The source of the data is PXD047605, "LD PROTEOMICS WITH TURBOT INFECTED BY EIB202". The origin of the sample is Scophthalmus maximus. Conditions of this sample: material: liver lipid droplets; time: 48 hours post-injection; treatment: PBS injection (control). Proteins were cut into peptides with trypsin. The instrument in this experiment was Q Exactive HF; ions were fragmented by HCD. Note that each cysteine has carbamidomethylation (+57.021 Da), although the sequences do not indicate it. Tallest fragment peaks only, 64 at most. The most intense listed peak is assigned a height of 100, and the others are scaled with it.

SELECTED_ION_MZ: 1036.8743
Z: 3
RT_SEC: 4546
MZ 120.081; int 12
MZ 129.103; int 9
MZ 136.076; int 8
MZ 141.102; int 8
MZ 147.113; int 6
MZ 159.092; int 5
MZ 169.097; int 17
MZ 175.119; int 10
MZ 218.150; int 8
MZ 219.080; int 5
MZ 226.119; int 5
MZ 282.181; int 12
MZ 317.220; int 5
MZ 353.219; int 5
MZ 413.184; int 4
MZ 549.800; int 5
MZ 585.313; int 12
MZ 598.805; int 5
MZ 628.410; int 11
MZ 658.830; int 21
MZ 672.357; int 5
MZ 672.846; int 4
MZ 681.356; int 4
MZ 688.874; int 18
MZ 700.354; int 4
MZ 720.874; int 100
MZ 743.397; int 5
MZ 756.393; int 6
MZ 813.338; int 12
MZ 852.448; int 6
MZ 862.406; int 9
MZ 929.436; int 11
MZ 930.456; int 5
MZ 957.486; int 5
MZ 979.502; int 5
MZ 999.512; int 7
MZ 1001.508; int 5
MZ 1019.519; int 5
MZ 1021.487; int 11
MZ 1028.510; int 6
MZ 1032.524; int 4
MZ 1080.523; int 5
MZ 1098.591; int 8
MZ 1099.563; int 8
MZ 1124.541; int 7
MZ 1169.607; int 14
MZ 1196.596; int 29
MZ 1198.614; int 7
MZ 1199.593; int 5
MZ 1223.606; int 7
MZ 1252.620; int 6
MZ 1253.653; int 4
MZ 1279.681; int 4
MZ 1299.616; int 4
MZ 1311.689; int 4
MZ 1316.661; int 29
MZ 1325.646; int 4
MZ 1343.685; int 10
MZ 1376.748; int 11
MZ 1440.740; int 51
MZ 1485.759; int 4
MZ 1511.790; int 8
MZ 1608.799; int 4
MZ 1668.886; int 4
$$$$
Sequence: LIGDPNLEFVAM[Oxidation]PALAPPEVQM[Oxidation]DPTLVAK
Confidence in the match: 90%
Also possible: none found
Modified residues: oxidation on M12 and oxidation on M22
Formula: C140H226N32O43S2
Theoretical neutral mass: 3107.5923 Da
Explained intensity: 60%
Bond coverage: 12 of 28
Peak labels: 147.113 (y1) | 218.150 (y2) | 317.220 (y3) | 628.410 (y6) | 1343.685 (y12) | 672.357 (y12^2) | 1440.740 (y13) | 720.874 (y13^2) | 1511.790 (y14) | 756.393 (y14^2) | 852.448 (b8) | 999.512 (b9) | 1098.591 (b10) | 1169.607 (b11) | 1316.661 (b12) | 1668.886 (b16) | 129.103 (y1-H2O) | 1001.508 (y9-NH3) | 1099.563 (y10-H2O) | 1376.748 (y13-CH4SO) | 688.874 (y13-CH4SO^2) | 1299.616 (b12-NH3) | 141.102 (internal PA-CO) | 169.097 (internal PA) | 219.080 (internal AM[Oxidation]) | 282.181 (internal PAL) | 353.219 (internal PALA) | 120.081 (Imm-F)
Probably mixed in: DSEATSSSIYTQNDPWEPAVSFEDYIR/3 at m/z 1036.47, with 175.119 (y1) | 929.436 (y7) | 1028.510 (y8) | 1196.596 (y10) | 1325.646 (y11)